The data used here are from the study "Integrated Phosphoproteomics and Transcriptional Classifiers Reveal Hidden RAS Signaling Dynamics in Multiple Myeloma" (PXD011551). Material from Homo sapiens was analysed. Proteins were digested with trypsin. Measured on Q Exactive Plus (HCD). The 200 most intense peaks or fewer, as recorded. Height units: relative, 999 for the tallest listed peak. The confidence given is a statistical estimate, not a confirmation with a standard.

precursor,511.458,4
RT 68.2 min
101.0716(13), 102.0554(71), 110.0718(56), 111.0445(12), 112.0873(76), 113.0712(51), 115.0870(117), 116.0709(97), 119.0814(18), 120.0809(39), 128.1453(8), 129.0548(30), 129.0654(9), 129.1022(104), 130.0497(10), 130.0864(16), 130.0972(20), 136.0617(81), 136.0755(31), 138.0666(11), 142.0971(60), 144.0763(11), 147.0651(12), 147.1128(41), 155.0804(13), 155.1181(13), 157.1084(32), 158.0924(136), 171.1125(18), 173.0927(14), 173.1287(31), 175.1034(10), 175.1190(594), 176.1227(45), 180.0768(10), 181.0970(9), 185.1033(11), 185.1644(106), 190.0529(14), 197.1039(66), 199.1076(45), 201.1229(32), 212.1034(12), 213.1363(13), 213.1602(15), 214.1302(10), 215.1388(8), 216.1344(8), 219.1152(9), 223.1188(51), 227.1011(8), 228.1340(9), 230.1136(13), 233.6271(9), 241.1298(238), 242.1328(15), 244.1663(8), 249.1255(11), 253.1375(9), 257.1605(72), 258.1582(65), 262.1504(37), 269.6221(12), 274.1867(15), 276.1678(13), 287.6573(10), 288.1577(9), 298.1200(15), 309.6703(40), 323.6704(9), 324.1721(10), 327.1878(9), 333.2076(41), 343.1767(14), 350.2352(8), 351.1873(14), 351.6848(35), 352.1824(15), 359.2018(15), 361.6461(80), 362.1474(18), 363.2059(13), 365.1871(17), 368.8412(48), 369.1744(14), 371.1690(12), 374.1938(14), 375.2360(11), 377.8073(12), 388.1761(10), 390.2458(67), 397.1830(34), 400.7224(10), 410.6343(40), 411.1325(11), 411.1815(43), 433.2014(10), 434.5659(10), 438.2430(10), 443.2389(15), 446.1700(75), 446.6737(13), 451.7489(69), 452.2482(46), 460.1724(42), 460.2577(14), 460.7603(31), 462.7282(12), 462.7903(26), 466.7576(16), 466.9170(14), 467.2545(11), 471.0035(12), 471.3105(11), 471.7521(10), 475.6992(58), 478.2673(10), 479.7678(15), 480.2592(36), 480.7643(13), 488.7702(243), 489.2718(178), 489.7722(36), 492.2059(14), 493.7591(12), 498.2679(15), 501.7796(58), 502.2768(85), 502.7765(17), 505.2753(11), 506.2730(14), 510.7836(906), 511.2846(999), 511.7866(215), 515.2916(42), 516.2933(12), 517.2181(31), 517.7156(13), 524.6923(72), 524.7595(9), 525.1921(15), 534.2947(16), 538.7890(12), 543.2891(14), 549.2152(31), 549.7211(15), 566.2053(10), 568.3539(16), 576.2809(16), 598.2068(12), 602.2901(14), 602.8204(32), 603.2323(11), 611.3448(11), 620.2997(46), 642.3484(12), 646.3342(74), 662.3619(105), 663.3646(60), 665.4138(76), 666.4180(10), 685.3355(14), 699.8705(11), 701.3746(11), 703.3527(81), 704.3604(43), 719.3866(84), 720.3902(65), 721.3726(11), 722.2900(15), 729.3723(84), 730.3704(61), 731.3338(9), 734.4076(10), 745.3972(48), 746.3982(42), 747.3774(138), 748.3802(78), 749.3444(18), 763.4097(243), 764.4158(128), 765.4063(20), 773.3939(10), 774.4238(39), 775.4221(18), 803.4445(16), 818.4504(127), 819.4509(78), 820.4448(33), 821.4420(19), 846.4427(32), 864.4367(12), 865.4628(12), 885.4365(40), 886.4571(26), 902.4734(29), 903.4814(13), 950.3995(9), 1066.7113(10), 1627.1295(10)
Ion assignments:
m/z 147.11: y1 +K
m/z 390.25: y3 +SR
m/z 505.28: y4 +D
m/z 253.14: y4(2+)
m/z 620.30: y5 +D
m/z 749.34: y6 +E
m/z 269.62: b4(2+)
m/z 410.63: b6(2+) +S(+79.97)D
m/z 460.17: b7(2+) +V
m/z 524.69: b8(2+) +E
m/z 598.21: b9(2+) +M(+15.99)
m/z 129.10: y1-H2O
m/z 130.09: y1-NH3
m/z 602.29: y5-H2O
m/z 731.33: y6-H2O
m/z 722.29: b6-H3PO4
m/z 361.65: b6-H3PO4(2+)
m/z 411.18: b7-H3PO4(2+)
m/z 950.40: b8-H3PO4
m/z 475.70: b8-H3PO4(2+)
m/z 549.22: b9-H3PO4(2+)
m/z 102.06: immonium E
m/z 110.07: immonium H
m/z 112.09: immonium R-NH3
m/z 362.15: b6-H3PO4(2+) M+1
m/z 411.13: b6(2+) M+1
m/z 525.19: b8(2+) M+1
m/z 549.72: b9-H3PO4(2+) M+1
Proposed peptide: HREDS(+79.97)DVEM(+15.99)VEDDSRK (highly likely)
Modified residues: phosphorylation on S5 and oxidation on M9 | Formula: C76H124N25O37PS | Theoretical neutral mass: 2041.8048 Da | Source protein: DNA mismatch repair protein Mlh1 (MLH1, P40692) | Protein positions: 473-488 | Measured neutral mass: 2041.803 Da